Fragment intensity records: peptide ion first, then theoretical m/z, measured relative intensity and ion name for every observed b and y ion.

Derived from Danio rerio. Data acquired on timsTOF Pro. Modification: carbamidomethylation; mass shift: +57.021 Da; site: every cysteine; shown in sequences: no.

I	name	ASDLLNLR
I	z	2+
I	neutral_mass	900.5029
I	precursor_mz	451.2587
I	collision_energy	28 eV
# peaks
(274.103 | 42) [b3] (288.203 | 36) [y2] (387.187 | 14) [b4] (402.246 | 5) [y3] (515.330 | 100) [y4] (628.414 | 66) [y5] (743.441 | 21) [y6] (830.473 | 11) [y7]

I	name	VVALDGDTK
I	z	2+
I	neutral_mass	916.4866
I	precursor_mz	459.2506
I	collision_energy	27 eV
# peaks
(248.160 | 31) [y2] (363.187 | 24) [y3] (420.209 | 63) [y4] (535.236 | 20) [y5] (648.320 | 22) [y6] (719.357 | 100) [y7] (818.425 | 22) [y8]

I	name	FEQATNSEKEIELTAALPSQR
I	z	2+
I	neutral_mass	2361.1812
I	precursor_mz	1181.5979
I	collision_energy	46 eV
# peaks
(277.118 | 46) [b2] (303.178 | 19) [y2] (405.177 | 100) [b3] (487.262 | 94) [y4] (577.262 | 9) [b5] (600.346 | 50) [y5] (671.383 | 41) [y6] (691.305 | 19) [b6]
(742.421 | 23) [y7] (843.468 | 10) [y8] (907.379 | 32) [b8] (956.552 | 9) [y9] (1035.474 | 10) [b9] (1085.595 | 10) [y10]

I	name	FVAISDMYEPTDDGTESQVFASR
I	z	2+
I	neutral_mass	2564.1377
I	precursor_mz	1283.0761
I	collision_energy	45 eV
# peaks
(247.144 | 44) [b2] (262.151 | 40) [y2] (318.181 | 43) [b3] (333.188 | 10) [y3] (431.265 | 30) [b4] (480.257 | 100) [y4] (518.297 | 30) [b5] (579.325 | 35) [y5]
(633.324 | 58) [b6] (707.383 | 25) [y6] (764.365 | 20) [b7] (794.416 | 27) [y7] (923.458 | 41) [y8] (927.428 | 36) [b8] (1024.506 | 21) [y9] (1056.471 | 19) [b9]
(1196.554 | 28) [y11] (1311.581 | 31) [y12] (1509.682 | 38) [y14]

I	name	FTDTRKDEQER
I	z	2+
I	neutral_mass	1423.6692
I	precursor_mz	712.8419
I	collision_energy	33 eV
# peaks
(304.162 | 100) [y2] (432.220 | 36) [y3] (561.263 | 69) [y4] (676.290 | 47) [y5] (749.394 | 43) [b6] (804.385 | 22) [y6] (864.421 | 24) [b7] (993.464 | 22) [b8]
(1250.565 | 9) [b10]

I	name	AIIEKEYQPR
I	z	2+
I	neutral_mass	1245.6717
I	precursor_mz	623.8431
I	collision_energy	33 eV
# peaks
(272.172 | 58) [y2] (298.213 | 35) [b3] (400.230 | 29) [y3] (427.255 | 15) [b4] (555.350 | 23) [b5] (563.294 | 41) [y4] (684.393 | 9) [b6] (692.336 | 100) [y5]
(820.431 | 55) [y6] (949.474 | 75) [y7] (975.515 | 15) [b8] (1062.558 | 18) [y8] (1072.567 | 22) [b9]

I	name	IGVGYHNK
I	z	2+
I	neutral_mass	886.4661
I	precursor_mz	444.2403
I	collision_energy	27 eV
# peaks
(261.156 | 38) [y2] (398.215 | 25) [y3] (561.278 | 38) [y4] (618.299 | 61) [y5] (717.368 | 39) [y6] (741.368 | 8) [b7] (774.389 | 100) [y7]

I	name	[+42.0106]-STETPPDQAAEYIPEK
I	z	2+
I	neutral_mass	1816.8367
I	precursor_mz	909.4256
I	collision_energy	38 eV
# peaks
(231.098 | 5) [b2] (276.155 | 14) [y2] (360.140 | 33) [b3] (373.208 | 100) [y3] (461.188 | 49) [b4] (486.292 | 28) [y4] (649.356 | 14) [y5] (778.398 | 5) [y6]
(849.435 | 19) [y7] (898.379 | 12) [b8] (920.472 | 14) [y8] (1040.453 | 25) [b10] (1048.531 | 5) [y9] (1260.611 | 11) [y11] (1357.663 | 6) [y12]

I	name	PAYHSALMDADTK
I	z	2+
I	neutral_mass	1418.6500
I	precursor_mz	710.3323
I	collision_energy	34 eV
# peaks
(248.160 | 18) [y2] (332.160 | 34) [b3] (363.187 | 23) [y3] (434.225 | 100) [y4] (469.219 | 76) [b4] (549.251 | 53) [y5] (556.251 | 18) [b5] (627.289 | 78) [b6]
(680.292 | 54) [y6] (740.373 | 16) [b7] (793.376 | 29) [y7] (864.413 | 22) [y8] (871.413 | 22) [b8] (951.445 | 44) [y9] (986.440 | 25) [b9] (1057.477 | 17) [b10]
(1088.504 | 14) [y10] (1172.504 | 6) [b11] (1251.567 | 7) [y11]

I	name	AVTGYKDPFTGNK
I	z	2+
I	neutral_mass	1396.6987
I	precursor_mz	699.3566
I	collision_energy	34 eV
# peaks
(261.156 | 23) [y2] (272.160 | 25) [b3] (318.177 | 17) [y3] (329.182 | 18) [b4] (419.225 | 25) [y4] (492.245 | 11) [b5] (566.293 | 12) [y5] (620.340 | 25) [b6]
(663.346 | 100) [y6] (735.367 | 25) [b7] (778.373 | 48) [y7] (832.420 | 5) [b8] (906.468 | 17) [y8] (979.488 | 26) [b9] (1069.531 | 5) [y9] (1080.536 | 8) [b10]
(1126.553 | 11) [y10] (1137.557 | 13) [b11] (1227.600 | 5) [y11]